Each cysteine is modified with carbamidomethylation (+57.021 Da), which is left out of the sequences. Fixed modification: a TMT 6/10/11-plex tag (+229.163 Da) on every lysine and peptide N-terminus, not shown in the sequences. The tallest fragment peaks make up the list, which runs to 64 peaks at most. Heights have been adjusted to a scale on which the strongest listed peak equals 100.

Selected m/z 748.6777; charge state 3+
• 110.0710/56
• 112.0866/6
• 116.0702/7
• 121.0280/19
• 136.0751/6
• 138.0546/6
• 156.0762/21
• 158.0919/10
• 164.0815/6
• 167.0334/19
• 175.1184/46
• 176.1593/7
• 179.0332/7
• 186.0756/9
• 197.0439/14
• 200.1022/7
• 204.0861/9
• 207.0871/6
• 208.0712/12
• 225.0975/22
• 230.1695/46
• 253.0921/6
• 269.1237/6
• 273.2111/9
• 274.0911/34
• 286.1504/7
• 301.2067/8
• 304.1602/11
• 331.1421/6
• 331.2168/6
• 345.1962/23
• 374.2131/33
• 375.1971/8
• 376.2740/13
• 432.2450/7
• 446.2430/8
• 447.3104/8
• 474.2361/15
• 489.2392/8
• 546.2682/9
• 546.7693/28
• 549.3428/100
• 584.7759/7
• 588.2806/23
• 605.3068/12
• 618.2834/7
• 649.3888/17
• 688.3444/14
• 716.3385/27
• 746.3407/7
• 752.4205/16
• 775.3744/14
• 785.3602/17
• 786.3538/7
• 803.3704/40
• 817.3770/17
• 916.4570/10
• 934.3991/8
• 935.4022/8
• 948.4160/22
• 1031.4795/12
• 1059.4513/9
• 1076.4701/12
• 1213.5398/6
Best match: DENQSIN[Deamidated]HQMAQEDAQR (prob. 0.99)
Modifications: deamidation on N7
Chemical formula: C86[13C]4H143N28[15N]O36S
Calculated mass: 2243.0076 Da
Share of listed intensity explained: 54%
Cleavages seen: 15 of 16
Source protein: Annexin A7 (ANXA7, P20073)
Position in protein: 332-348
Protein's organism: Homo sapiens
Neutral mass: 2243.011 Da
Residues the ladder does not order: A15-Q16
Ions assigned:
mz,ion
110.0710,imm H
175.1184,y1
230.1695,tag ion
803.3704,b5
374.2131,y3
716.3385,b4
588.2806,b3
345.1962,b1
225.0975,internal N[Deamidated]H-CO
948.4160,y8
817.3770,y7
785.3602,b5-H2O
474.2361,b2
688.3444,a4
775.3744,a5
1031.4795,b7
1076.4701,y9
158.0919,y1-NH3
916.4570,b6
1059.4513,y9-NH3
489.2392,y4
446.2430,a2
746.3407,y6
200.1022,internal AQ
286.1504,y2-NH3
584.7759,b8 2+
618.2834,y5
253.0921,internal N[Deamidated]H
1213.5398,y10
112.0866,imm R-NH3
331.1421,internal QMA

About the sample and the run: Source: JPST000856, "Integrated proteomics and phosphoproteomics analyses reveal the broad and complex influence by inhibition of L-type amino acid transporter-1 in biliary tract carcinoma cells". The sample analysed here came from Homo sapiens. The protease used was trypsin. Instrument for these spectra: Q Exactive.